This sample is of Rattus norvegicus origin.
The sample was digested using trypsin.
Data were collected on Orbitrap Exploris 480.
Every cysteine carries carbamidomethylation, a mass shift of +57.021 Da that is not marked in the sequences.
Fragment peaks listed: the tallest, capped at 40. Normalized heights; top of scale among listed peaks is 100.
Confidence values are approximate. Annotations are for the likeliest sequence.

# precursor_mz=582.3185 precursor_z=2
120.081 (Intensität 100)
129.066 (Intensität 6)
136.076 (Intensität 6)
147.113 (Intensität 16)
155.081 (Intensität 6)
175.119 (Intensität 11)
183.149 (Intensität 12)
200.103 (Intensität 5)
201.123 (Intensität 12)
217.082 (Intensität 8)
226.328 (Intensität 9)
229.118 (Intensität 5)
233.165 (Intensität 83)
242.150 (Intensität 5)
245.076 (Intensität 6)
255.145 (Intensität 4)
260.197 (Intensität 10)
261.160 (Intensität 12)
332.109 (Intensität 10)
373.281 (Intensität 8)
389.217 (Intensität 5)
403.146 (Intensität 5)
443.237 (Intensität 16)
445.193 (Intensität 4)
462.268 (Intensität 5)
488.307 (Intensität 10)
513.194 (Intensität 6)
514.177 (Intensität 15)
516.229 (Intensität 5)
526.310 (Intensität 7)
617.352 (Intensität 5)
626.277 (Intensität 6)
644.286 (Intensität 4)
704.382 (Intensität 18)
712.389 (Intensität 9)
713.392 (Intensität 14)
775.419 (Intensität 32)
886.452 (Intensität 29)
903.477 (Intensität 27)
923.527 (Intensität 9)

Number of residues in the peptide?
Residues: 10.

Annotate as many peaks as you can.
mz,ion
120.081,imm. F
147.113,y1
200.103,internal-QA
201.123,internal-DL-28
217.082,internal-SE
229.118,internal-DL
233.165,a2
242.150,internal-IQ
245.076,internal-ED
260.197,y2
261.160,b2
332.109,internal-SED
373.281,y3
389.217,b3
403.146,internal-ASED
445.193,internal-SEDL
488.307,y4
617.352,y5
704.382,y6
775.419,y7
886.452,y8-17
903.477,y8

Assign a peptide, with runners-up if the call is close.
  FIQASEDLLK [0.99]

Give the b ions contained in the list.
b2 and b3.

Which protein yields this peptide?
Nucleoside diphosphate kinase A (Nme1, Q05982), residues 40 to 49.

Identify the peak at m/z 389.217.
m/z 389.217 is assigned as b3, that is, the first 3 residues (FIQ), charge 1+.